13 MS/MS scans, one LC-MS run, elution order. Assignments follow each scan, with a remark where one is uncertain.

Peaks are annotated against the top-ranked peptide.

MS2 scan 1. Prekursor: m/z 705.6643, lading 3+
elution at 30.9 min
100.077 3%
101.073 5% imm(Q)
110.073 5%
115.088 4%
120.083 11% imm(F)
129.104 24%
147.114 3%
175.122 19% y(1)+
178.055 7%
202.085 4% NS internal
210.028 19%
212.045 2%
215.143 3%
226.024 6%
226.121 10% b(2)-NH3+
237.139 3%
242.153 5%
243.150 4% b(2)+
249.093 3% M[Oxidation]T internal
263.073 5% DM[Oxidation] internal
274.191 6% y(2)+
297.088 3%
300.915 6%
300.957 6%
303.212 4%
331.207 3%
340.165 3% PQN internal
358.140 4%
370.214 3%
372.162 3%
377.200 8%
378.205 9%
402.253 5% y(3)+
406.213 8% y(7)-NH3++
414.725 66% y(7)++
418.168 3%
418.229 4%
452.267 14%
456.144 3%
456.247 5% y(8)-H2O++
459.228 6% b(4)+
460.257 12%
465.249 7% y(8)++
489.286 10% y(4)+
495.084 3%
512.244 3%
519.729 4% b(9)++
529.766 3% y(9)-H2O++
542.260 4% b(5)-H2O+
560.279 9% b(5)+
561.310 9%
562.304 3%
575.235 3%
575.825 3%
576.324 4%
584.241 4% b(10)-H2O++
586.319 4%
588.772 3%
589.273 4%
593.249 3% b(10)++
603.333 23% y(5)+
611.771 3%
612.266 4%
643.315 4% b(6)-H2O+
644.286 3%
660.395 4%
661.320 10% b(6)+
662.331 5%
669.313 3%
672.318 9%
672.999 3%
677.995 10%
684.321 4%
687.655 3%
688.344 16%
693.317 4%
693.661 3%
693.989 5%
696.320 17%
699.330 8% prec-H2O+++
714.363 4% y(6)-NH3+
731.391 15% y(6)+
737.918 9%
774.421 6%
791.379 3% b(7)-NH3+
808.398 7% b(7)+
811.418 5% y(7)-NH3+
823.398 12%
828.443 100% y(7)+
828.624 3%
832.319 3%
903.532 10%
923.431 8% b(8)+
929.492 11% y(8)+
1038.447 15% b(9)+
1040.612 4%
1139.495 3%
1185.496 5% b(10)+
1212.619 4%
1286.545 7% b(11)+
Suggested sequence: KNSETTFDDM[Oxidation]TPQNSQVR via the M+1 peak
Match confidence: high, 99%
Theoretical neutral mass: 2112.9382 Da | Matched intensity: 55% | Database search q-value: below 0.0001 | Protein: 6-phospho-beta-glucosidase (KII88_03065, A0AB35FY45) | Residues: 321-338

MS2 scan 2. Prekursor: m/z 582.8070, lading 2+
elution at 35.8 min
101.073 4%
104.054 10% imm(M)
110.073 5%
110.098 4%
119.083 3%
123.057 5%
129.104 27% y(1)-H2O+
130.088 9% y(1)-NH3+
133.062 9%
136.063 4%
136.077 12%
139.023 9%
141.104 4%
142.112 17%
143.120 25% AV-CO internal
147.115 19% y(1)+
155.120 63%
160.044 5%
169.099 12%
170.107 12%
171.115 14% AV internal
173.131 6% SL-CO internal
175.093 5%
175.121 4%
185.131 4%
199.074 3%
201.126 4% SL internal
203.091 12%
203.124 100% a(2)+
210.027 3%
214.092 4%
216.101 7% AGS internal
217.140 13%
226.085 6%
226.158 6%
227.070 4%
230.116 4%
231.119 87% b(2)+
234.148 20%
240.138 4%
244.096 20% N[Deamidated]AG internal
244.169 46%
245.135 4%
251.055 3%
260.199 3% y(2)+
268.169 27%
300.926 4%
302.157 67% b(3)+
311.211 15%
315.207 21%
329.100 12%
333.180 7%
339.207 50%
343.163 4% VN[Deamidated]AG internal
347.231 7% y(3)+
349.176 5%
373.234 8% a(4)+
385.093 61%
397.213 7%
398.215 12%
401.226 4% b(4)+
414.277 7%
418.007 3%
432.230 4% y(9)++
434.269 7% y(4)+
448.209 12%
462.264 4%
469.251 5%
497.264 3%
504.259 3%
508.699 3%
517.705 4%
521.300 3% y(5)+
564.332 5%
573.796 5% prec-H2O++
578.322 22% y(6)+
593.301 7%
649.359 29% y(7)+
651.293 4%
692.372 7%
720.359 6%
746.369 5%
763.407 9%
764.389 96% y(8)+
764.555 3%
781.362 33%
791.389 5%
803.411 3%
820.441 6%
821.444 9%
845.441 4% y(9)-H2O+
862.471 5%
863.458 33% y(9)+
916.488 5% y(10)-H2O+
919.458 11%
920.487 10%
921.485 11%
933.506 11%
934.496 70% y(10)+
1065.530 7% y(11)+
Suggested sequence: VMAVN[Deamidated]AGSSSLK
Match confidence: high, 99%
Theoretical neutral mass: 1163.5856 Da | Precursor error: +11.9 ppm | Matched intensity: 49% | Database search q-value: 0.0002

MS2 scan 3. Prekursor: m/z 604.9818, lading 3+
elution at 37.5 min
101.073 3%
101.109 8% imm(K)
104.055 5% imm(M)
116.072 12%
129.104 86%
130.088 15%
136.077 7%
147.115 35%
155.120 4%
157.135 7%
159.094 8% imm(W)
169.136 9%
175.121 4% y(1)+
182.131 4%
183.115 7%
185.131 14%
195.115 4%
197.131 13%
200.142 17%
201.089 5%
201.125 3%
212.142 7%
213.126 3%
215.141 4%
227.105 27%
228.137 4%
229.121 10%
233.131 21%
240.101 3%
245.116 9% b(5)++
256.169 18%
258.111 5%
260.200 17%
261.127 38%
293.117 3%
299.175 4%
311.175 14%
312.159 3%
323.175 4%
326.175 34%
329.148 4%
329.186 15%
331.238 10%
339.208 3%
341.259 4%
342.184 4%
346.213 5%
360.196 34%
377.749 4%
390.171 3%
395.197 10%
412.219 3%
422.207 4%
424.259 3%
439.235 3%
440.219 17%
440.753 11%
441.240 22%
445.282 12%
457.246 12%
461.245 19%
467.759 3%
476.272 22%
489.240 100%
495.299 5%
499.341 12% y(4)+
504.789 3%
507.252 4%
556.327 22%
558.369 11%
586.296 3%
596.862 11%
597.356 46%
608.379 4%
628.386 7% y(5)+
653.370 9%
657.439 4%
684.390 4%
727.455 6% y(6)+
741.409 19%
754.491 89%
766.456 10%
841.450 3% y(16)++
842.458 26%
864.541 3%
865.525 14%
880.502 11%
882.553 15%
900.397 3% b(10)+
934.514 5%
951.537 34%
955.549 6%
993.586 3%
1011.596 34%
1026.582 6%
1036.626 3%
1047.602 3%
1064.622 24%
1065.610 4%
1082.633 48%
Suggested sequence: MGN[Deamidated]GKGAPEGWVEPVKR
Match confidence: very low, 35%

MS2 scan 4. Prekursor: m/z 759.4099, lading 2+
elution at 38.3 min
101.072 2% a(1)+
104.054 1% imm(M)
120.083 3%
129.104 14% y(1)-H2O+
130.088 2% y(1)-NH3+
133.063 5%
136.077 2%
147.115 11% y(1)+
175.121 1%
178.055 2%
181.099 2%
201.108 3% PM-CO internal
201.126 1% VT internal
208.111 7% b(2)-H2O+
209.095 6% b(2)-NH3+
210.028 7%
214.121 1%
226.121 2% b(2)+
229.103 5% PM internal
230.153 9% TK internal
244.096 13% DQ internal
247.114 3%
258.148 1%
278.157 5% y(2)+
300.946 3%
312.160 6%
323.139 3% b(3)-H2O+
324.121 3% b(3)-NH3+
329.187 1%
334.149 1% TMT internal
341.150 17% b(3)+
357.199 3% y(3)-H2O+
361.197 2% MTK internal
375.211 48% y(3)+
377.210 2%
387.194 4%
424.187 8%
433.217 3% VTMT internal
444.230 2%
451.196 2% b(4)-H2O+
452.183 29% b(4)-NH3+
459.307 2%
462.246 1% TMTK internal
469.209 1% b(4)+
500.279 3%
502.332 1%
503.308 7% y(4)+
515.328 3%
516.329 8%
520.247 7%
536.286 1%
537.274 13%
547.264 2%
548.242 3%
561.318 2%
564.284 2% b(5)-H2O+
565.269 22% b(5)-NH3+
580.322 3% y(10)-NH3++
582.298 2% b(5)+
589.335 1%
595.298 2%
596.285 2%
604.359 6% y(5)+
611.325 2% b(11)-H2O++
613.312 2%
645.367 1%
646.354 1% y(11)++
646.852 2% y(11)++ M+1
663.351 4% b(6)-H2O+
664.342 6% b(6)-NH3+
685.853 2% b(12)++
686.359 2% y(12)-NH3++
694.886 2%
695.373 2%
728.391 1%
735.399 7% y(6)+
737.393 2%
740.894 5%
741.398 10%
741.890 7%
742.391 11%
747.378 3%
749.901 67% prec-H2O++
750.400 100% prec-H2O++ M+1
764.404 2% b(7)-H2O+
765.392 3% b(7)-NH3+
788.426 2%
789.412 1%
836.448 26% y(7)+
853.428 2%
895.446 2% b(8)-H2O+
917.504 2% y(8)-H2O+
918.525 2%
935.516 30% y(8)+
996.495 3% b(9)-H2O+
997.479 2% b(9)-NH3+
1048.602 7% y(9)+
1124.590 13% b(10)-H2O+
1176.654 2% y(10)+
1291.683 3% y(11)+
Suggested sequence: QPDQIVTMTKPMK via the M+1 peak
Match confidence: high, 99%
Theoretical neutral mass: 1515.7789 Da | Matched intensity: 77% | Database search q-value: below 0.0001 | Protein: PhnD/SsuA/transferrin family substrate-binding protein (KII88_00575, A0AB35FXA4) | Residues: 50-62

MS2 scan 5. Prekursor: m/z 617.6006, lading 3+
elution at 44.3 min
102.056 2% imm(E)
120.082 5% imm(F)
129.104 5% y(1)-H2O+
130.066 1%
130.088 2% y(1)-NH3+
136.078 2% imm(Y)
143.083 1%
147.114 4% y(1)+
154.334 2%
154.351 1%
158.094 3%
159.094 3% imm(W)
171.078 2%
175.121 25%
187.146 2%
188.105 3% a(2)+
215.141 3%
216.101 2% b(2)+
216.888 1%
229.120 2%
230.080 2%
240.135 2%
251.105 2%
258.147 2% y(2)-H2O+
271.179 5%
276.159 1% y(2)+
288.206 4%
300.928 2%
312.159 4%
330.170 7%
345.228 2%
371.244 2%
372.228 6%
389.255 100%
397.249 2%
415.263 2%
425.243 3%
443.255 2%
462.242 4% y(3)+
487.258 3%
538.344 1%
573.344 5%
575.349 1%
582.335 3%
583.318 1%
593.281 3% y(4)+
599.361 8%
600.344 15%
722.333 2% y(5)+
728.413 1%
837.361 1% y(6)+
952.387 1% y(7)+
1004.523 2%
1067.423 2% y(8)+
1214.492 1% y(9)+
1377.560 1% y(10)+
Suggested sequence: NTEKYFDDDEMWEK via the M+1 peak
Match confidence: fairly high, 90%
Theoretical neutral mass: 1848.7512 Da | Matched intensity: 17% | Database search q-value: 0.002

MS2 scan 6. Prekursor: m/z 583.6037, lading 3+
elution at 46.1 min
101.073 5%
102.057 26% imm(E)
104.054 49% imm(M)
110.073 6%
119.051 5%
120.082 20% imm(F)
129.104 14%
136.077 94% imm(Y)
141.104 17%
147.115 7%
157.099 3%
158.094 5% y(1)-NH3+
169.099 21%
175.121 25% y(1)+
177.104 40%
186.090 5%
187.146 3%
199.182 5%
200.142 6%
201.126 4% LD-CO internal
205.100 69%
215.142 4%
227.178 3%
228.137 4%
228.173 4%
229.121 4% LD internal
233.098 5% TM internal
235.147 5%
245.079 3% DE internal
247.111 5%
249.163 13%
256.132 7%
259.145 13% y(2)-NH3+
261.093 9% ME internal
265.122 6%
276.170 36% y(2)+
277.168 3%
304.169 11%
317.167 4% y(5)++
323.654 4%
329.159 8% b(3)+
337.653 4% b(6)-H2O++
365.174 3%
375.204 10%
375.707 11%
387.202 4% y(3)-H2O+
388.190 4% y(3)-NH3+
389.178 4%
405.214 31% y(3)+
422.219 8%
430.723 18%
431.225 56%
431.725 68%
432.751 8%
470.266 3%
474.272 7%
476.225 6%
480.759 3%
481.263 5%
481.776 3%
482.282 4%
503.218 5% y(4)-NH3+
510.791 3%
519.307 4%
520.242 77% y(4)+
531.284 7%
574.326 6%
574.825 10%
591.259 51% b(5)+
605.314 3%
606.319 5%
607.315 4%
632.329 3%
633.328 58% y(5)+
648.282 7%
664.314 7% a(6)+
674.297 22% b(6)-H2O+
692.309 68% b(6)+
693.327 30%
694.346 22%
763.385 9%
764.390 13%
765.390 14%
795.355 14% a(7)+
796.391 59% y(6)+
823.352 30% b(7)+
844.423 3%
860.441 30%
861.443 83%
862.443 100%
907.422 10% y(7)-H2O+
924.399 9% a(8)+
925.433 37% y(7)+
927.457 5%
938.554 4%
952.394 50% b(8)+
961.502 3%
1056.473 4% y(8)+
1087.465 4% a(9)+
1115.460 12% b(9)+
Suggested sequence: RGDFDTMEYLDETR via the M+1 peak
Match confidence: high, 99%
Theoretical neutral mass: 1746.7519 Da | Matched intensity: 50% | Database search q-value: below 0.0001

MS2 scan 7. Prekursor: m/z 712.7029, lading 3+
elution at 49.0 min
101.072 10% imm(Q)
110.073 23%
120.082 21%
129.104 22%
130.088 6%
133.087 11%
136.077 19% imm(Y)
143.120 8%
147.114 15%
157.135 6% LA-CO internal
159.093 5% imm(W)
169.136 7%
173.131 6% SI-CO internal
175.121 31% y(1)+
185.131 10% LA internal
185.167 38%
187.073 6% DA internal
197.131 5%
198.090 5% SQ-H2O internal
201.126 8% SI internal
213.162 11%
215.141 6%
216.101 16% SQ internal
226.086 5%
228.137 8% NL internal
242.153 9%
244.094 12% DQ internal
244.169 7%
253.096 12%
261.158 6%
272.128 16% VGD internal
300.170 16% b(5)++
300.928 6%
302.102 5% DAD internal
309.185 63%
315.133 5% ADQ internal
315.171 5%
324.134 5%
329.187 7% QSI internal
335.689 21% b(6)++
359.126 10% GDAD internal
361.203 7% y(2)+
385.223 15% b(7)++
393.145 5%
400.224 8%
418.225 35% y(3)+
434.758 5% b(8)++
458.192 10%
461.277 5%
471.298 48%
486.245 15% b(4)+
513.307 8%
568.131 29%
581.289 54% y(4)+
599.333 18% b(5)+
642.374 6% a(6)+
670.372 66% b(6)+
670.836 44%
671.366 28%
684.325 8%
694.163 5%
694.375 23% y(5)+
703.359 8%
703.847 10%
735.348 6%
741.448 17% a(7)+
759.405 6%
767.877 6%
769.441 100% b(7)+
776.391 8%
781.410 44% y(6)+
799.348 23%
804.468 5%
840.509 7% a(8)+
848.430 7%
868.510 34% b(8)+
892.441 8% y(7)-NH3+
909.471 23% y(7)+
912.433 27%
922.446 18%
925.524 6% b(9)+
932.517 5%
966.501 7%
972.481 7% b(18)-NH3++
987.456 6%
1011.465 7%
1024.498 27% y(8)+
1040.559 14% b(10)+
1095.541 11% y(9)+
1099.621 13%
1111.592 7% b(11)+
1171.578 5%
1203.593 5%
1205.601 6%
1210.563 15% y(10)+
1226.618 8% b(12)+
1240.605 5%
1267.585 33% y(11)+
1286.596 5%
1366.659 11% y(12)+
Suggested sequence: RSQNLAVVGDADQSIYGWR via the M+1 peak
Match confidence: high, 99%
Theoretical neutral mass: 2134.0556 Da | Matched intensity: 55% | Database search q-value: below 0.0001

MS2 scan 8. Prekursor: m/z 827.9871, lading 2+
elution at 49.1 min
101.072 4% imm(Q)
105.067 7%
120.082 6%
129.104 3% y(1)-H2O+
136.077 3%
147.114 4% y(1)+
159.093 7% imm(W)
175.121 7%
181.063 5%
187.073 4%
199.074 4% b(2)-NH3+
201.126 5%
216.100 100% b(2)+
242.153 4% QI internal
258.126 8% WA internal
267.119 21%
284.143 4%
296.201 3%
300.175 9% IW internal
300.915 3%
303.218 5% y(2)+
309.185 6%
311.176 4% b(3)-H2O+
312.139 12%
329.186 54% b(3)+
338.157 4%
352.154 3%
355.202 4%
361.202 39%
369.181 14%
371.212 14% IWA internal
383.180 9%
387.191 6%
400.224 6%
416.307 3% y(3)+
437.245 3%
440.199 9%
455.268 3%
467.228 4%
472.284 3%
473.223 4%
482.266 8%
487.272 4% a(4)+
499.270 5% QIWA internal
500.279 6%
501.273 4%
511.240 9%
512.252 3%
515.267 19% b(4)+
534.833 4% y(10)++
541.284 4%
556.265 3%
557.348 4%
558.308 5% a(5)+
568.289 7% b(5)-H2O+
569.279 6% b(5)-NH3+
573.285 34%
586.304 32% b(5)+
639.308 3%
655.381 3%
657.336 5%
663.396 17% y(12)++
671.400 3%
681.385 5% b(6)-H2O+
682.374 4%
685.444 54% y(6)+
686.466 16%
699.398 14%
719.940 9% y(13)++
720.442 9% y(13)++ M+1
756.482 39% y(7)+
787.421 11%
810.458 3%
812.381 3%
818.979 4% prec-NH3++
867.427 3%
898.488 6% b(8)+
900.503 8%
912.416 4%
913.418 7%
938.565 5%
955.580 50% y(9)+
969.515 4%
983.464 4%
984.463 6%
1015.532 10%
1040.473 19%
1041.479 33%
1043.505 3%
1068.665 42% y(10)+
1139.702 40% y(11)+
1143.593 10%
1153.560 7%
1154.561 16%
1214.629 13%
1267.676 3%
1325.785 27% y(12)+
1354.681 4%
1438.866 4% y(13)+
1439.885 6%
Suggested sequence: SQIWALQAAPTALRK via the M+1 peak
Match confidence: high, 99%
Theoretical neutral mass: 1652.9362 Da | Matched intensity: 55% | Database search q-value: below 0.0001 | Protein: Glucose 1-dehydrogenase (KII88_06810, A0AB35FZU6) | Residues: 114-128

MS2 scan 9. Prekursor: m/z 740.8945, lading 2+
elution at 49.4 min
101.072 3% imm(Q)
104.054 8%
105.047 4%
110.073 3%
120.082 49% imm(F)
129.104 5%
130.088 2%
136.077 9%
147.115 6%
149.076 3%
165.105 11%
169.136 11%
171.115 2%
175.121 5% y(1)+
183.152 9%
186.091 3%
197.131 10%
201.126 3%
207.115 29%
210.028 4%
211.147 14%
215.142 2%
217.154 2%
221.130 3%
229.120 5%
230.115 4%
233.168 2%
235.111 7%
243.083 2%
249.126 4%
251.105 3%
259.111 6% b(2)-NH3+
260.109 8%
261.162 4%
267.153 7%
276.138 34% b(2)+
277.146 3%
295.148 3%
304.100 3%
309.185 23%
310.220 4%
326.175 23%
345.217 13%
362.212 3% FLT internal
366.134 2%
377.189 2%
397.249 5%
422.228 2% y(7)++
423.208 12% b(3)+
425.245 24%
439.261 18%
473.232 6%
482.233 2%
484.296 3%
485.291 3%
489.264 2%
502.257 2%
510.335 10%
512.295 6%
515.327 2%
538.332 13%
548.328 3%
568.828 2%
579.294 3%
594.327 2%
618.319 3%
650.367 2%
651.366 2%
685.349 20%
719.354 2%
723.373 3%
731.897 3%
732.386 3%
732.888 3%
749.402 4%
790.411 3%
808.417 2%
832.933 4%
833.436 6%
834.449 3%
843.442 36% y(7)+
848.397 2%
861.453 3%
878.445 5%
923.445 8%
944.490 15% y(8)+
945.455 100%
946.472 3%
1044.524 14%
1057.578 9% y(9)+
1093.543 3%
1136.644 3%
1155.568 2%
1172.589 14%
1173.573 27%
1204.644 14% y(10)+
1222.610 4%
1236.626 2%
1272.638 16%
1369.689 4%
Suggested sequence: FQFLTPQSEVQR via the M+1 peak
Match confidence: high, 99%
Theoretical neutral mass: 1478.7518 Da | Matched intensity: 22% | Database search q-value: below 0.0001

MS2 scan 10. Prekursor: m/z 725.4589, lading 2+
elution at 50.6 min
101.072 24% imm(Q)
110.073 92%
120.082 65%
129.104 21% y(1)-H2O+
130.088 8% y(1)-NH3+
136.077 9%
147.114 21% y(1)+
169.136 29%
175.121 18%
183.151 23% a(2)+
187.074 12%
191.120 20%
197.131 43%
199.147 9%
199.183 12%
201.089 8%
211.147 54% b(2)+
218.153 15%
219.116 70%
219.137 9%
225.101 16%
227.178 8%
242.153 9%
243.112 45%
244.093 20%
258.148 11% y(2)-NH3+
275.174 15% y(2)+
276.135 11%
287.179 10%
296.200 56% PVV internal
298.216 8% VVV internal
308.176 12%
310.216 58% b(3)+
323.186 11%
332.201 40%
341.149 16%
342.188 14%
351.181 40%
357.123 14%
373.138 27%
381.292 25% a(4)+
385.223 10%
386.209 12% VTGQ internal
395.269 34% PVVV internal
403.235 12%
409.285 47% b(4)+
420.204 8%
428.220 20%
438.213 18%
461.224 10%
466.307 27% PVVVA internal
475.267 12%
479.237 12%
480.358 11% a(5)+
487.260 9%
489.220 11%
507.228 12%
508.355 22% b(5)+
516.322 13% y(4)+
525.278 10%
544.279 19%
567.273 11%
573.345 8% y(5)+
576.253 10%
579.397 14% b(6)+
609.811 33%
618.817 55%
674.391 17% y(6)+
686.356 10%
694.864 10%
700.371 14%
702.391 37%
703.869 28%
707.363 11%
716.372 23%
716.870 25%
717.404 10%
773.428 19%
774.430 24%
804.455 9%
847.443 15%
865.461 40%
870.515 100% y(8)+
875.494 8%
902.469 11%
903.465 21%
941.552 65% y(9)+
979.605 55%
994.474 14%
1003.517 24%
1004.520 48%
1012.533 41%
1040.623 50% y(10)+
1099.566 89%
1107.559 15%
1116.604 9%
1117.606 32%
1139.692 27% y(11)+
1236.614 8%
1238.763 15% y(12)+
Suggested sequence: LPVVVAPVTGQLQK via the M+1 peak
Match confidence: low, 60%
Other possibilities: LPVVVAPVTGLQQK via the M+1 peak - very low, 35%
The peaks leave doubt about the order of one residue pair.

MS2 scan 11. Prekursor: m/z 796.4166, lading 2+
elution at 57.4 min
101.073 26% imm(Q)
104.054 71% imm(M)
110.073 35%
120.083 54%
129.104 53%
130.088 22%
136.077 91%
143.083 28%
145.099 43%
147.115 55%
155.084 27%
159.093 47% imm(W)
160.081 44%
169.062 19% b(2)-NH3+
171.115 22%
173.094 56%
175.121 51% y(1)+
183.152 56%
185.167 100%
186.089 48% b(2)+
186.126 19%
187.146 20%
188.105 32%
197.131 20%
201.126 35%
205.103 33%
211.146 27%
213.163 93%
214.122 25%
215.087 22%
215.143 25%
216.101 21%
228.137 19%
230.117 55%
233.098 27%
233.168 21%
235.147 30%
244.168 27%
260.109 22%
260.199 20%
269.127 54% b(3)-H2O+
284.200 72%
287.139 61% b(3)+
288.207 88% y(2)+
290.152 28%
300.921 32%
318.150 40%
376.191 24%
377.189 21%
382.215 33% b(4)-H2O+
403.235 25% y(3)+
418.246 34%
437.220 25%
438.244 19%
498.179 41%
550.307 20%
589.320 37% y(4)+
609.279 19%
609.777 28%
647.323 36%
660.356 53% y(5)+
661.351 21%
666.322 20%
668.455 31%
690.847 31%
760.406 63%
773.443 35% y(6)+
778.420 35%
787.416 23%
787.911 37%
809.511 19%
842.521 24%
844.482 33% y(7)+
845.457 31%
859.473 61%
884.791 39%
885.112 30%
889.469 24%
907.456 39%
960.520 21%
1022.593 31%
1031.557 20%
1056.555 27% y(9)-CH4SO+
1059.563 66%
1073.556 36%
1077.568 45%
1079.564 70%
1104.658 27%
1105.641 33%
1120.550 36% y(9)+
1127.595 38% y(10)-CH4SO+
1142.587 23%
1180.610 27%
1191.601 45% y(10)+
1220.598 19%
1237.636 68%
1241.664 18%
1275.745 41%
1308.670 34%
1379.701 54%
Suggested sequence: GQTLAEM[Oxidation]ALAWDLR via the M+1 peak
Match confidence: high, 99%
Theoretical neutral mass: 1589.7872 Da | Matched intensity: 22% | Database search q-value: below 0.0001

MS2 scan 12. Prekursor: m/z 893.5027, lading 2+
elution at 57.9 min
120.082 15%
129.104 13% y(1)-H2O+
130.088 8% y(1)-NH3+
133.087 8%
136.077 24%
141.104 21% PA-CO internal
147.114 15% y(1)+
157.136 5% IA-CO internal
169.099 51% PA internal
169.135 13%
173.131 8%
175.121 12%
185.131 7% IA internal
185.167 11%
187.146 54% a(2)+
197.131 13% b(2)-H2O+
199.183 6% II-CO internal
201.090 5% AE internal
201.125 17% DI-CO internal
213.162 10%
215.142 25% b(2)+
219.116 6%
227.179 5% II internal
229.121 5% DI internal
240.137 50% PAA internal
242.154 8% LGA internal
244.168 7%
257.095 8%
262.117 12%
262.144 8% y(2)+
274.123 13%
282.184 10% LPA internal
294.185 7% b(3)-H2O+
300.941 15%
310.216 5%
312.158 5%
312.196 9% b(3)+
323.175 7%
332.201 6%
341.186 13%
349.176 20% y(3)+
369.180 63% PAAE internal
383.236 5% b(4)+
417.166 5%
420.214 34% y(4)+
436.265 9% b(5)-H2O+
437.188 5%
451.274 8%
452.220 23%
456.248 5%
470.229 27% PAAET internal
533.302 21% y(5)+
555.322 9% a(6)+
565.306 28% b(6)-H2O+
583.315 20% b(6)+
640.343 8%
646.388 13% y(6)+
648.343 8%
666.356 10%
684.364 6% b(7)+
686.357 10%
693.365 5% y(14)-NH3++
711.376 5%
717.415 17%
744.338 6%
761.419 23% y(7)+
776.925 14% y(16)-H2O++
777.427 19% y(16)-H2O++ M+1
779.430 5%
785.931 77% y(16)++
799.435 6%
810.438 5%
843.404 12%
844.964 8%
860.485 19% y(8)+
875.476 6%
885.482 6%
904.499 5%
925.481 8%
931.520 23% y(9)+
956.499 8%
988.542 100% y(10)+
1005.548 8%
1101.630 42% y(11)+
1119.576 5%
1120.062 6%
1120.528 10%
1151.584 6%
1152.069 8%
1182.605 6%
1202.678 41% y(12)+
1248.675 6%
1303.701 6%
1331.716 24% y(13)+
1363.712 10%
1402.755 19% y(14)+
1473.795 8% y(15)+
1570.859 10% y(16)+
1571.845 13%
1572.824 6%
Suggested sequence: TLPAAETLGAVDIIASDK via the M+1 peak
Match confidence: high, 99%
Theoretical neutral mass: 1783.9567 Da | Matched intensity: 68% | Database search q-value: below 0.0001 | Protein: HAD-IC family P-type ATPase (KII88_06165, A0AB35FZG1) | Residues: 325-342

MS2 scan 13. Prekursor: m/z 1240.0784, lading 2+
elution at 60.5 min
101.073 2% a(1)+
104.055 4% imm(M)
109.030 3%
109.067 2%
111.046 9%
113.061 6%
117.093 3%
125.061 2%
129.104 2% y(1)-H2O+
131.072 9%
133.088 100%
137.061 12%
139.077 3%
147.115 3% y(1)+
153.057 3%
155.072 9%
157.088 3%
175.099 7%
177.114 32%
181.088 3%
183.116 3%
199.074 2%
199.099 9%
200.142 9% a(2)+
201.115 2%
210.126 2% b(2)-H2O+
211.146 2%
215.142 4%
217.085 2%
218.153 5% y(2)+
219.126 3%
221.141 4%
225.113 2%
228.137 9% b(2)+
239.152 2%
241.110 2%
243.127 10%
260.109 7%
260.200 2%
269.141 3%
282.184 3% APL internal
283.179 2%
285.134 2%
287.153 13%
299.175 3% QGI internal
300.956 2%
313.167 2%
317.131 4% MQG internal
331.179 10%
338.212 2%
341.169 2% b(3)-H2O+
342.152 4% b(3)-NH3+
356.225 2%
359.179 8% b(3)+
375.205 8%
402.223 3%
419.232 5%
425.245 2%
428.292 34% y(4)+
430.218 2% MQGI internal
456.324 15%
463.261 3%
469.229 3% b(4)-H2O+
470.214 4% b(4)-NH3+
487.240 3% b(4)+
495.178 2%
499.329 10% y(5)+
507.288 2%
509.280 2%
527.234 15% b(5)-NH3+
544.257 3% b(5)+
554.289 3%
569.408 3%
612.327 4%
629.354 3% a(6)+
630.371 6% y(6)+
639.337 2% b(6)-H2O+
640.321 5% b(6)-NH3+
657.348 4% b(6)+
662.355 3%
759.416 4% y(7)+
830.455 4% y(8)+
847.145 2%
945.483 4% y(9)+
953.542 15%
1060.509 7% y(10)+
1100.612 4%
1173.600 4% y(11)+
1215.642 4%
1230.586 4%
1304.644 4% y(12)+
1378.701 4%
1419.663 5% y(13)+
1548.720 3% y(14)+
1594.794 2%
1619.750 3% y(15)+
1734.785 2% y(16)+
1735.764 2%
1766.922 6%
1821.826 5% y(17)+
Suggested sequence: QVMQGISDAEDMLDDAEMAPLAK via the M+1 peak
Match confidence: high, 99%
Theoretical neutral mass: 2477.1124 Da | Matched intensity: 33% | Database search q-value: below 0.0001

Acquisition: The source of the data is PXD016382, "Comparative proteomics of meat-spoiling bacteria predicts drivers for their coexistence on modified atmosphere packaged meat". Sample details: material: bacterial cells; medium: meat simulation medium; time: exponential growth phase. Proteolysis: trypsin. MS2 spectra: HCD, acquired on Q Exactive HF-X.